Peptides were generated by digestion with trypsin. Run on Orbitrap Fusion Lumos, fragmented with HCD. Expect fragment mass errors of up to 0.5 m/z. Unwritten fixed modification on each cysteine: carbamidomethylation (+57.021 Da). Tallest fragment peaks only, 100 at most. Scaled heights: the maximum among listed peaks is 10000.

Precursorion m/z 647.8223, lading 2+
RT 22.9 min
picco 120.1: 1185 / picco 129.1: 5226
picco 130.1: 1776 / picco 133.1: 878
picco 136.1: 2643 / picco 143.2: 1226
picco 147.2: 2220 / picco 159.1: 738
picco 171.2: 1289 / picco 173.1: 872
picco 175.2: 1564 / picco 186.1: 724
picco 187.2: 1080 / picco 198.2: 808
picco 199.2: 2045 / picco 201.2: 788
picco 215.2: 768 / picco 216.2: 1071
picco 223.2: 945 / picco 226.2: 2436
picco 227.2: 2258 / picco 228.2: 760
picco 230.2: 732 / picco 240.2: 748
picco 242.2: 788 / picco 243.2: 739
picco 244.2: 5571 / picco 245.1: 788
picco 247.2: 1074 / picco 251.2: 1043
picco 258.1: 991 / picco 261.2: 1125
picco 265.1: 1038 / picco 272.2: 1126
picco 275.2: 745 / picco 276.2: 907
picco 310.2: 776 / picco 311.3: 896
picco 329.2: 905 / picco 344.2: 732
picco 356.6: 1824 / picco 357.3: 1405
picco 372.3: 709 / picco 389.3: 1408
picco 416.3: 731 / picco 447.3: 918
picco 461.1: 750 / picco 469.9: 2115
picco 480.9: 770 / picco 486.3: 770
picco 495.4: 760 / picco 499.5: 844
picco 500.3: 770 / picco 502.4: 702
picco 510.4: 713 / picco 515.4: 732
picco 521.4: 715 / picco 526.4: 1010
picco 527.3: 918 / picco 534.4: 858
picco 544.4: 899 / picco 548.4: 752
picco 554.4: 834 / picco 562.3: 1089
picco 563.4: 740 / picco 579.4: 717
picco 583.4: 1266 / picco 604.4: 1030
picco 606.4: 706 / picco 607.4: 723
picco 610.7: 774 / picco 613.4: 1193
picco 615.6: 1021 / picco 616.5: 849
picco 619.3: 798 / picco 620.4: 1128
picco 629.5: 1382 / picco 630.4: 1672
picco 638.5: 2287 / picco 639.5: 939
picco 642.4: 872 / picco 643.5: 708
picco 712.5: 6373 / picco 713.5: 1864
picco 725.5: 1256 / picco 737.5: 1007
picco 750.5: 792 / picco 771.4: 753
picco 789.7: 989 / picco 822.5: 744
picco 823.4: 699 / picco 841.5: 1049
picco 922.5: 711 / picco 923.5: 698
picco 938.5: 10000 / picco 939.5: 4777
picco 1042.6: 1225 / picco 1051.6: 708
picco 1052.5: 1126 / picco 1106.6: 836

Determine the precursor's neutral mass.
1293.630 Da, obtained as 2 × (m/z − 1.00728).

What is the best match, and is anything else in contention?
  ENLPEPASQGPR - 99%

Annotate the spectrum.
y1: 175.2
y2: 272.2
y5: 544.4
y7: 712.5
y8: 841.5
y9: 938.5
y9(2+): 469.9
y10: 1051.6
b2: 244.2
b3: 357.3
b5: 583.4
y3-H2O: 311.3
b2-H2O: 226.2
a2: 216.2
y3 or a3: 329.2
y10(2+) or y5-H2O: 526.4
y7 M+1: 713.5
y9 M+1: 939.5

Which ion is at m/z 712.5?
The m/z 712.5 peak is y7, meaning the last 7 residues (PASQGPR), charge 1+.

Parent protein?
UBL3-like ubiquitin domain-containing protein (A0A913XJ19), residues 99 to 110.